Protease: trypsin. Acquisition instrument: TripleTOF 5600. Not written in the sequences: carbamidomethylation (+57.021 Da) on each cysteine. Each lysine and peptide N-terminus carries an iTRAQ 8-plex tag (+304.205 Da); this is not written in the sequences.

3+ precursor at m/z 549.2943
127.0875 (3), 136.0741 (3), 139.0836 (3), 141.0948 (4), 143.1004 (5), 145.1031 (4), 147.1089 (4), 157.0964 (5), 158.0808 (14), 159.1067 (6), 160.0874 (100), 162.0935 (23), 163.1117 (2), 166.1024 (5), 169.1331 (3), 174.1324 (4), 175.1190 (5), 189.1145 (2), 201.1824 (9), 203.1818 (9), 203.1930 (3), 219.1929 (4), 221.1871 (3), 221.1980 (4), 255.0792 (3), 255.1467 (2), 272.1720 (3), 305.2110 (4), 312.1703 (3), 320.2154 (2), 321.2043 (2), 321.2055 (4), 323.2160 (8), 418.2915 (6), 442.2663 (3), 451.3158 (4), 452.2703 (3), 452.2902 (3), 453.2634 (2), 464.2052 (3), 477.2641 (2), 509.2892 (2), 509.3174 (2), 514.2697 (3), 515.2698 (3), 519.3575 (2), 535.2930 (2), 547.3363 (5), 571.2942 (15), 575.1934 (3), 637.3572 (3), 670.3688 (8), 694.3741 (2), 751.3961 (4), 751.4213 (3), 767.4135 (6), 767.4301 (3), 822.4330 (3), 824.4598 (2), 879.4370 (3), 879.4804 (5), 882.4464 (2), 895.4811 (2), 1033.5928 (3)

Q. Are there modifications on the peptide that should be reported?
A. No, none to report.

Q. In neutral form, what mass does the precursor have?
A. Multiplying (m/z − 1.00728) by 3 gives a neutral mass of 1644.861 Da.

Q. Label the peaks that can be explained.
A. 571.2942 = y6; 670.3688 = y7; 767.4135 = y8; 175.1190 = y1; 751.3961 = b5; 305.2110 = whole tag; 637.3572 = b3; 822.4330 = b6; 312.1703 = y3-NH3; 272.1720 = y2; 514.2697 = y5; 255.1467 = y2-NH3; 694.3741 = b4; 895.4811 = y10

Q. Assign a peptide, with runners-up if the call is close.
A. FGQGGAGPVGGQGPR
Reliability: confident

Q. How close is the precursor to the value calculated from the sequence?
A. The calculated value is m/z 549.2952, and the resulting error is -1.7 ppm.

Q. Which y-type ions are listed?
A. y1, y2, y5, y6, y7, y8 and y10.

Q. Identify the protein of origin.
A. Splicing factor, proline- and glutamine-rich (Sfpq, Q8VIJ6), residues 659 to 673.

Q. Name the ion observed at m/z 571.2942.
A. m/z 571.2942: y6, the last 6 residues (GGQGPR), charge 1+.